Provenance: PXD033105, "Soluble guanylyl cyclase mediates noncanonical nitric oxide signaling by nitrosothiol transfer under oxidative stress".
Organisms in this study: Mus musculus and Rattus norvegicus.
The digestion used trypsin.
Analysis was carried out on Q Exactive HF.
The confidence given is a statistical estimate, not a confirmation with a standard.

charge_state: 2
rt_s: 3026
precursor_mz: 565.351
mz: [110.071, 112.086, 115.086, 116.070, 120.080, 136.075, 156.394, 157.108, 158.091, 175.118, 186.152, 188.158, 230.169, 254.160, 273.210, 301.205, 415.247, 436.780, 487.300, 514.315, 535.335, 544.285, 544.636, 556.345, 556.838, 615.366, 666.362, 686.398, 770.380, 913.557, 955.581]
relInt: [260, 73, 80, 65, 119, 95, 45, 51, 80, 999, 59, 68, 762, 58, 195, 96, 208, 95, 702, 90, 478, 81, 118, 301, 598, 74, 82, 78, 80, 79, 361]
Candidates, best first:
1. [TMT6plex]-ANVTAIRR | almost certain
Calculated monoisotopic mass: 1128.6930 Da
Intensity explained: 61%
Backbone bonds with an ion: 6 of 7
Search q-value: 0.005
Assignments:
y1 175.118
b1 301.205
b2 415.247
b3 514.315
b4 615.366
b5 686.398
b7 955.581
y1-H2O 157.108
y1-NH3 158.091
a1 273.210
parent-H2O^2+ 556.345
parent-NH3^2+ 556.838
imm(R-NH3) 112.086
whole tag 230.169